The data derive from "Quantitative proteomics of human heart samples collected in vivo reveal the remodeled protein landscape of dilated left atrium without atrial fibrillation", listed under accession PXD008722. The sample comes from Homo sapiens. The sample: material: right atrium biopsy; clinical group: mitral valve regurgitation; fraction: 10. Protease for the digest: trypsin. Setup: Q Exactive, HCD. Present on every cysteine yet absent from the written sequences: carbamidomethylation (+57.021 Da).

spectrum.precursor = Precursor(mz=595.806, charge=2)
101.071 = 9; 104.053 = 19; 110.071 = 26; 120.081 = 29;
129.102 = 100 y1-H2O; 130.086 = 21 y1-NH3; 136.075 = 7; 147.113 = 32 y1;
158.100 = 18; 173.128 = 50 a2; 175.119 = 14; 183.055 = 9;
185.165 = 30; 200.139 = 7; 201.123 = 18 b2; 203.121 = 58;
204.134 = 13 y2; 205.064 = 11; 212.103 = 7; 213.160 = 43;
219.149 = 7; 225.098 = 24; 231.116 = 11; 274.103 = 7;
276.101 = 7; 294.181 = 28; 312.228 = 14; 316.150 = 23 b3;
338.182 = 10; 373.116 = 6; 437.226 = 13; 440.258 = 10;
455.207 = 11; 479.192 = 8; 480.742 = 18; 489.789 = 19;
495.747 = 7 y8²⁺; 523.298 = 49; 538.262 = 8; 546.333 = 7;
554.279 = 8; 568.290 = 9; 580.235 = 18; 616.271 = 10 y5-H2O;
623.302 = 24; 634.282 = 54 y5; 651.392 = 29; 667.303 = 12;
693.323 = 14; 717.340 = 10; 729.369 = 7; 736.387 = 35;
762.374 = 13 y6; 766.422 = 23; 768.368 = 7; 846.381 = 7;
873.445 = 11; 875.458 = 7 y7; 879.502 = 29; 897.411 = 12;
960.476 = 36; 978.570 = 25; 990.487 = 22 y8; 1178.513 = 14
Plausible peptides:
  TVDLKPDW(+31.99)GK	85%
PTMs: dioxidation on W8 | Formula: C53H83N13O18 | Share of listed intensity explained: 30% | From protein: Stress-induced-phosphoprotein 1 (STIP1, P31948) | Species: Homo sapiens | Observed mass: 1189.597 Da | Residues the ladder does not order: T1-V2, P6-W8